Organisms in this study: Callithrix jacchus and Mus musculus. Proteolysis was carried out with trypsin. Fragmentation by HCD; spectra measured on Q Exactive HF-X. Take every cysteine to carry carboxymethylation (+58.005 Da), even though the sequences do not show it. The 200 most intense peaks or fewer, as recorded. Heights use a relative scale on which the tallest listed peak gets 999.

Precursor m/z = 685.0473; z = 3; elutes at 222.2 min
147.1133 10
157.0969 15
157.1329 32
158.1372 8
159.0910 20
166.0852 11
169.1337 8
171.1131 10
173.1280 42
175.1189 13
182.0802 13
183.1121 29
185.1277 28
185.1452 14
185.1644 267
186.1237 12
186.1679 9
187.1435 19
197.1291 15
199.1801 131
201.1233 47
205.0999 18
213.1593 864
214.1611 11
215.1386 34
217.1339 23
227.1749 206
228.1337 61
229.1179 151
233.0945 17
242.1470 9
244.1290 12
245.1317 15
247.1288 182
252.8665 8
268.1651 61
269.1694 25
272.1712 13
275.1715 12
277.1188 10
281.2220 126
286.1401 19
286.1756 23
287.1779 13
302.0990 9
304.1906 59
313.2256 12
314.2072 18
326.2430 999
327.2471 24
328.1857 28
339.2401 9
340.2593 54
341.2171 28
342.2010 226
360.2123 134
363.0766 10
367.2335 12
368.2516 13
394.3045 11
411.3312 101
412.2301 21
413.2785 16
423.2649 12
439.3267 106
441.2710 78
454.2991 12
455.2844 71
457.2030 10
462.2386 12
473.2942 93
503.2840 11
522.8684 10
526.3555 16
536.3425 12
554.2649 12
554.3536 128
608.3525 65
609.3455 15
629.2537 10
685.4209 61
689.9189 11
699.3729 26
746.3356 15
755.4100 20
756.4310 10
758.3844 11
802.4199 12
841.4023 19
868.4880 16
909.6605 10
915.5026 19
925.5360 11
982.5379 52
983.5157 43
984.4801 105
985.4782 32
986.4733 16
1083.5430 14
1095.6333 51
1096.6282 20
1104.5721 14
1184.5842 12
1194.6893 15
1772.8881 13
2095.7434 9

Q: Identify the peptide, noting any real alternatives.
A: VLTMEGDLVLGGLFPVHQK - 90%

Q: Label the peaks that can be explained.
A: 147.11 -> y1 +K, 275.17 -> y2 +Q, 412.23 -> y3 +H, 608.35 -> y5 +PV, 755.41 -> y6 +F, 868.49 -> y7 +L, 925.54 -> y8 +G, 982.54 -> y9 +G, 1095.63 -> y10 +L, 1194.69 -> y11 +V, 213.16 -> b2 +VL, 314.21 -> b3 +T, 746.34 -> b7, 841.40 -> b8-H2O, 185.16 -> a2, 228.13 -> internal LGG, 286.14 -> internal GDL, 302.10 -> internal EGD, 326.24 -> internal LVL, 328.19 -> internal DLV, 341.22 -> internal LGGL, 441.27 -> internal DLVL, 186.17 -> a2+i, 214.16 -> b2+i, 327.25 -> internal LVL+i, 1096.63 -> y10+i

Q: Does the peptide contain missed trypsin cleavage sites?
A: Missed cleavages: none.

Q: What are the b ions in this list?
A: b2, b3 and b7.

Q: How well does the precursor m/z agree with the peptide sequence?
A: By calculation the m/z is 685.0432, which means an error of +6.0 ppm.

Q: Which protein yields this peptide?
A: Metabotropic glutamate receptor 2 (GRM2, U3FNL8, Callithrix jacchus), residues 25 to 43 (other genes whose proteins hold it: 3).